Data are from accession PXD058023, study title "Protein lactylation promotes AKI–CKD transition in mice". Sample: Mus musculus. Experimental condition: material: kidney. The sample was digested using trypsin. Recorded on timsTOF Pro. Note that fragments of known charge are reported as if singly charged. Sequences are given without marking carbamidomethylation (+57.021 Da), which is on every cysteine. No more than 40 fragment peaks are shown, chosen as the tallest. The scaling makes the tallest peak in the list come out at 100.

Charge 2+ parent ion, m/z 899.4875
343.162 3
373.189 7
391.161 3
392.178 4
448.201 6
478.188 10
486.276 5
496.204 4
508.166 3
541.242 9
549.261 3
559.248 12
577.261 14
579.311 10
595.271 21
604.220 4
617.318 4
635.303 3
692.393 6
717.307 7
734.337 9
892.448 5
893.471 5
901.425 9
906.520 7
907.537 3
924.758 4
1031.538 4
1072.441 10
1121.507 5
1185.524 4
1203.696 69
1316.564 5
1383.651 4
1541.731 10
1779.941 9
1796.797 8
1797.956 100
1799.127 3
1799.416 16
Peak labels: 579.311 y5; 692.393 y6; 906.520 y7; 1203.696 y10; 496.204 b5; 595.271 b6; 892.448 b9; 391.161 b4-H2O; 478.188 b5-H2O; 577.261 b6-H2O; 1797.956 prec
Suggested sequence: FSSSSVPTVK(+86.04)LFIDGK (prob. 40%)
Observed mass: 1796.960 Da